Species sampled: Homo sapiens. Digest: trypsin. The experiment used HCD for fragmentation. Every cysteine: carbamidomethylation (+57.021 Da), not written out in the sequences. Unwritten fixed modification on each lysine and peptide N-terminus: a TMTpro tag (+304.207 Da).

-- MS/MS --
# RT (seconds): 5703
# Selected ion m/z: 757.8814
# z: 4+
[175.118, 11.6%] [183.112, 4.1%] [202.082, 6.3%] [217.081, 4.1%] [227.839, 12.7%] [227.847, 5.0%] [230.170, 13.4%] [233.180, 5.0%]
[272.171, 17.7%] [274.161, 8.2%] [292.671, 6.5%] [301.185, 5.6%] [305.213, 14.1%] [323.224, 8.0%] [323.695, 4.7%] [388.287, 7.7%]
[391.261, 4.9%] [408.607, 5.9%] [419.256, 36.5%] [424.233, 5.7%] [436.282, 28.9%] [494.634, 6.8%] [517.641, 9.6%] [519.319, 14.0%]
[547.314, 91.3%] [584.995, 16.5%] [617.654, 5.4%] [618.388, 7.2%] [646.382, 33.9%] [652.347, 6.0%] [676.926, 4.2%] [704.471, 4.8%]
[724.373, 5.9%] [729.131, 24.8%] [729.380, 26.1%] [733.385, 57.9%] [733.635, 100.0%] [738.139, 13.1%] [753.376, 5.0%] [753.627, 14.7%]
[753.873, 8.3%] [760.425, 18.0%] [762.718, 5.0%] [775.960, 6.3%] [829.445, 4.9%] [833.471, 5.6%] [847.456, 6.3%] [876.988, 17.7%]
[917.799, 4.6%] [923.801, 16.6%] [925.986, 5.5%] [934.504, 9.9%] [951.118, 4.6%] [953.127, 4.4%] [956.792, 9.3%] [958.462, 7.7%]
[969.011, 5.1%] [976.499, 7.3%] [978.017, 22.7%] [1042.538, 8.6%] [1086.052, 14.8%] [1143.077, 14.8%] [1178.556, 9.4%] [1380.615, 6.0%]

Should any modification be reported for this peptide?
Yes, it is modified: phosphorylation on S11.

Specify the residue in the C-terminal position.
It is arginine (R).

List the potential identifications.
NQVNSESDSDS(+79.97)EESKKPR
Assignment confidence: probable, 90%
Also possible: NQVNSESDSDSEES(+79.97)KKPR [outside chance, 10%]

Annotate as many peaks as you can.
[(175.118, "y1"), (202.082, "int NS"), (217.081, "int SE"), (272.171, "y2"), (305.213, "whole tag"), (391.261, "a1"), (408.607, "y5^3"), (419.256, "b1"), (494.634, "y7^3"), (519.319, "a2"), (547.314, "b2"), (617.654, "y10^3"), (618.388, "a3"), (646.382, "b3"), (676.926, "y6^2"), (704.471, "y3"), (733.385, "prec-H3PO4^4"), (733.635, "prec-H3PO4^4 M+1"), (753.376, "prec-H2O^4"), (753.627, "prec-NH3^4"), (753.873, "prec-NH3^4 M+1"), (760.425, "b4"), (775.960, "y8-H3PO4^2"), (829.445, "b5-H2O"), (833.471, "y9-H3PO4^2"), (847.456, "b5"), (876.988, "y10-H3PO4^2"), (934.504, "y11-H3PO4^2"), (976.499, "b6"), (978.017, "y12-H3PO4^2"), (1042.538, "y13-H3PO4^2"), (1086.052, "y14-H3PO4^2"), (1143.077, "y15-H3PO4^2"), (1178.556, "b8"), (1380.615, "b10")]